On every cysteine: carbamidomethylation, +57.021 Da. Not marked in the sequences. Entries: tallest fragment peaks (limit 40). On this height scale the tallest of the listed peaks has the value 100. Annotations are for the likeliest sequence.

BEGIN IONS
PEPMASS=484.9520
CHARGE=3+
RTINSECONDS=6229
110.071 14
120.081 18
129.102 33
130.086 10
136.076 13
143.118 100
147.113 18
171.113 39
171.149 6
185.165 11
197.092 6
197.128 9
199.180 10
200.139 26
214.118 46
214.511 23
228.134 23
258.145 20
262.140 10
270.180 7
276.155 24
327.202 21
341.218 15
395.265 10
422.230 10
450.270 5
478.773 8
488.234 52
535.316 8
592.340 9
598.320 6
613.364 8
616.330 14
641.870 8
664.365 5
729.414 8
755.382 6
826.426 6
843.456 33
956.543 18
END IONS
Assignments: 147.11 [y1 +K]; 276.16 [y2 +E]; 488.23 [y4 +PD]; 616.33 [y5 +K]; 729.41 [y6 +L]; 843.46 [y7 +N]; 422.23 [y7++]; 956.54 [y8 +I]; 478.77 [y8++]; 535.32 [y9++ +L]; 592.34 [y10++ +N]; 641.87 [y11++ +V]; 171.11 [b2 +AV]; 270.18 [b3 +V]; 129.10 [y1-H2O]; 130.09 [y1-NH3]; 258.15 [y2-H2O]; 598.32 [y5-H2O]; 826.43 [y7-NH3]; 143.12 [a2]; 200.14 [int(NL-CO)]; 214.12 [int(VN)]; 228.13 [int(NL)]; 327.20 [int(VNL)]; 341.22 [int(NLI)]
Match: AVVNLINLKPDEK
Confidence: 99%
Mods: none
Calculated monoisotopic mass: 1451.8348 Da
Precursor mass error: -0.4 ppm
Backbone bonds with an ion: 10 of 12
Order not fixed by the main ion series: A1-V2, P10-D11

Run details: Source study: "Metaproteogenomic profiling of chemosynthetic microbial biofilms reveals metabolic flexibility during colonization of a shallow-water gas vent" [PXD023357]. Conditions of this sample: organism: microbial mat metagenome (Epsilon- and Gammaproteobacteria); material: filamentous microbial biofilm; setting: shallow-water marine gas vent, about 3 m depth; extract: total protein, Laemmli buffer and urea, in-gel trypsin digest; method: label-free nanoLC-MS/MS, C18, Q Exactive HF, data-dependent acquisition. The peptides result from digestion with trypsin.